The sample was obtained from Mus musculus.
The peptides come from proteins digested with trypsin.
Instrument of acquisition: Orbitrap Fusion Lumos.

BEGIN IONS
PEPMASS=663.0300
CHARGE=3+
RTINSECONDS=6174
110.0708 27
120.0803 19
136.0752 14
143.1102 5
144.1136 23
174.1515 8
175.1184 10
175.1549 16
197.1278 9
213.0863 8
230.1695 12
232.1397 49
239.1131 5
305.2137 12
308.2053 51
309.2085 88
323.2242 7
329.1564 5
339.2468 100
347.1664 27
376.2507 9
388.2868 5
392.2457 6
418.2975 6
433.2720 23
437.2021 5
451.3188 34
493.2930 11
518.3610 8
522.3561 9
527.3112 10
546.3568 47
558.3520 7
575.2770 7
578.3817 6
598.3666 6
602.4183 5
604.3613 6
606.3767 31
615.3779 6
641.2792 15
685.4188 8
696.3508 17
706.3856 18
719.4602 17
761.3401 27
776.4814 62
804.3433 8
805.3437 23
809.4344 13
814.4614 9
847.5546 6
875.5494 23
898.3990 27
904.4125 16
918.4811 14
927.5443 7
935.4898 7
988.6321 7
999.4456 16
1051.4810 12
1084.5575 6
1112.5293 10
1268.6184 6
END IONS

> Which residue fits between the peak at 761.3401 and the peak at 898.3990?
Taking the difference yields 137.0589, in agreement with histidine (H), residue mass 137.0589.

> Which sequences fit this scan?
1. (tmtpro)-STLLGVLTHGELDN(deam)GR	0.99

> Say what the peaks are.
110.0708  imm. H
175.1184  y1
232.1397  y2
305.2137  intact tag
329.1564  y3-H2O
347.1664  y3
392.2457  b1
493.2930  b2
575.2770  y5
578.3817  a3
606.3767  b3
719.4602  b4
761.3401  y7
776.4814  b5
847.5546  a6
875.5494  b6
898.3990  y8
988.6321  b7
999.4456  y9
1112.5293  y10
1268.6184  y12

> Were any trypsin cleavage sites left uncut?
There are none.

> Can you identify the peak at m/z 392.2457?
That's b1 at m/z 392.2457, in other words the first residue (S), charge 1+.

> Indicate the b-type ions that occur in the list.
b1, b2, b3, b4, b5, b6 and b7.

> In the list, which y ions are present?
y1, y2, y3, y5, y7, y8, y9, y10 and y12.